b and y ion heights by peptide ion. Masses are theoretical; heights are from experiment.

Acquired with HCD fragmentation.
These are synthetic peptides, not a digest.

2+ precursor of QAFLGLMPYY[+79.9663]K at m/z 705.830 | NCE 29
147.113 12 y1+
200.103 14 b2+
347.171 27 b3+
390.142 12 y2+
460.255 3 b4+
553.206 4 y3+
650.259 100 y4+
781.299 36 y5+
894.383 12 y6+
951.405 71 y7+
1064.489 23 y8+
1211.557 22 y9+

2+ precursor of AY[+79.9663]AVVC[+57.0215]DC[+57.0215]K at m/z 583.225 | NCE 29
147.113 8 y1+
307.143 40 y2+
315.074 88 b2+
386.111 91 b3+
422.170 16 y3+
485.180 54 b4+
582.201 71 y4+
584.248 10 b5+
681.269 100 y5+
744.279 2 b6+
780.338 43 y6+
851.375 88 y7+
1094.405 15 y8+

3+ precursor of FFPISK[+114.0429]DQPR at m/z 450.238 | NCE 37
175.119 29 y1+
272.172 32 y2+
295.144 12 b2+
400.230 42 y3+
515.257 28 y4+
527.786 6 y8++
757.395 14 y5+
844.427 100 y6+
957.511 34 y7+

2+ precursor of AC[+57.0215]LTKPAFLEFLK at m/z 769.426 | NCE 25
147.113 17 y1+
232.075 43 b2+
260.197 14 y2+
345.159 26 b3+
407.265 14 y3+
446.207 33 b4+
501.776 2 b9++
536.308 5 y4+
546.826 4 y9++
566.297 11 b10++
574.302 7 b5+
597.350 5 y10++
639.831 5 b11++
649.392 3 y5+
653.892 17 y11++
696.373 1 b12++
733.907 11 y12++
742.392 2 b7+
796.460 2 y6+
867.497 3 y7+
889.460 3 b8+
964.550 100 y8+
1002.544 4 b9+
1092.645 17 y9+
1131.587 14 b10+
1193.693 23 y10+
1278.655 10 b11+
1306.777 12 y11+
1391.739 8 b12+

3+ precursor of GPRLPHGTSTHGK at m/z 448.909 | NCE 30
147.113 12 y1+
204.134 46 y2+
261.163 29 b5++
311.183 10 b3+
329.693 98 b6++
341.193 22 y3+
358.204 34 b7++
408.727 20 b8++
412.704 2 y8++
424.267 27 b4+
442.241 6 y4+
452.243 10 b9++
461.230 2 y9++
502.767 12 b10++
517.773 1 y10++
521.319 10 b5+
529.273 20 y5+
571.297 10 b11++
599.807 17 b12++
630.321 19 y6+
658.378 16 b6+
687.342 100 y7+
715.400 2 b7+
816.448 1 b8+
824.401 11 y8+
903.480 2 b9+
1004.527 8 b10+

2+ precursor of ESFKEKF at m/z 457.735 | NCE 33
166.086 100 y1+
217.082 11 b2+
294.181 39 y2+
349.697 16 y5++
375.195 21 b6++
393.213 24 y6++
423.224 24 y3+
492.245 21 b4+
551.319 50 y4+
621.288 10 b5+
698.387 23 y5+
749.383 25 b6+
785.419 14 y6+

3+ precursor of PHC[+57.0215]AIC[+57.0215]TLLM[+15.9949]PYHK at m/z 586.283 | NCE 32
147.113 20 y1+
235.119 48 b2+
284.172 38 y2+
370.154 12 b6++
395.150 12 b3+
402.707 5 y6++
420.678 17 b7++
447.235 11 y3+
466.187 41 b4+
477.220 4 b8++
544.288 100 y4+
579.271 63 b5+
691.323 53 y5+
739.301 18 b6+
804.407 71 y6+
840.349 40 b7+
917.491 24 y7+
953.433 26 b8+
1018.539 13 y8+
1178.570 5 y9+

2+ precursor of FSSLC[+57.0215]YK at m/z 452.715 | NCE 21
147.113 3 y1+
235.108 36 b2+
310.176 4 y2+
335.665 1 y5++
379.181 1 y6++
470.207 11 y3+
583.291 12 y4+
670.323 100 y5+
757.355 70 y6+

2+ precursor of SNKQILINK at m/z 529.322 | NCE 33
147.113 42 y1+
202.082 21 b2+
261.156 100 y2+
330.177 14 b3+
342.706 2 b6++
374.240 39 y3+
428.784 25 y7++
458.236 33 b4+
485.806 11 y8++
487.324 41 y4+
571.320 29 b5+
600.408 41 y5+
684.404 30 b6+
728.466 45 y6+
797.488 10 b7+
856.561 25 y7+
911.531 2 b8+